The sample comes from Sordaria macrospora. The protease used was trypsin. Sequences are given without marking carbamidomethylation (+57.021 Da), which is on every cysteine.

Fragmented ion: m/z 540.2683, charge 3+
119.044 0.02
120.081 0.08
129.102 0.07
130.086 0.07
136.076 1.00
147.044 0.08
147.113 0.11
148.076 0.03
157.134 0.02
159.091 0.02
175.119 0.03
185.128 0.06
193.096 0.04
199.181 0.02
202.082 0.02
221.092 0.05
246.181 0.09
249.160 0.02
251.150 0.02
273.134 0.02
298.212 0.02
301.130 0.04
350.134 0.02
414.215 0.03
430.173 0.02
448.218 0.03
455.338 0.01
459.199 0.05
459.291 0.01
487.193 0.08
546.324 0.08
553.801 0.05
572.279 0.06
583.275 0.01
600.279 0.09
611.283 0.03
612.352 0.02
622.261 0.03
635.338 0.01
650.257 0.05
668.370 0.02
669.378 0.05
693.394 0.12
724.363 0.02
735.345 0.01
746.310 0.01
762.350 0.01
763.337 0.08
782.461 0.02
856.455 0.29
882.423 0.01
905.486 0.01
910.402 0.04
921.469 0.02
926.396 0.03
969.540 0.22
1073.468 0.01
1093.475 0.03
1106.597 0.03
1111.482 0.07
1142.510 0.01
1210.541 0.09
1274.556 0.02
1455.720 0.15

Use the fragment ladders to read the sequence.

The precursor m/z of 540.2683 at charge 3+ translates to a neutral mass of 1617.783 Da.

Reading from the C-terminal end, the y series starts at water plus a proton (19.018):
y1 147.113: +128.095 = K
y2 246.181: +99.068 = V
y4 459.291: +213.110 = possibly G + R, or N + V
y5 546.324: +87.033 = S
y6 693.394: +147.070 = F
y7 856.455: +163.061 = Y
y8 969.540: +113.085 = L/I
y9 1106.597: +137.057 = H
y(n) 1455.720: +349.123 = possibly W + Y
Last y ion to whole peptide (MH+): 163.07 = Y

b series (read from the N-terminus; start 1.007, a proton):
b2 221.092: +220.085 = possibly G + Y
b3 350.134: +129.042 = E
b5 650.257: +300.123 = possibly H + Y, or N + W
b6 763.337: +113.080 = L/I
b7 926.396: +163.059 = Y
b8 1073.468: +147.072 = F
b10 1274.556: +201.088 = possibly N + S
The gap from the last b ion to the whole peptide (MH+, less water) is 326.22, which corresponds to a gap, not read here

The complement of y 1455.720 lies 57.01 from b 221.092: G
The complement of y 1106.597 lies 163.07 from b 350.134: Y
The complement of y 459.291 lies 114.05 from b 1274.556: N
The complement of y 246.181 lies 99.06 from b 1274.556: V

Match: YGEYHLYFSNVVK, calculated mass 1617.783 Da. Note that the steps do not separate L from I.

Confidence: firm
What each peak is:
- imm(F), 120.081
- y1-H2O+, 129.102
- y1-NH3+, 130.086
- imm(Y), 136.076
- y1+, 147.113
- a2+, 193.096
- internal SN, 202.082
- b2+, 221.092
- y2+, 246.181
- internal HL, 251.150
- internal YH-CO, 273.134
- internal YH, 301.130
- b3+, 350.134
- internal YHL, 414.215
- internal EYH, 430.173
- internal FSNV, 448.218
- y4+, 459.291
- internal GEYH, 487.193
- y5+, 546.324
- y9++, 553.801
- a5+, 622.261
- y10++, 635.338
- b5+, 650.257
- y6+, 693.394
- a6+, 735.345
- b6+, 763.337
- y7+, 856.455
- b7+, 926.396
- y8+, 969.540
- b8+, 1073.468
- y9+, 1106.597
- b10+, 1274.556
- y12+, 1455.720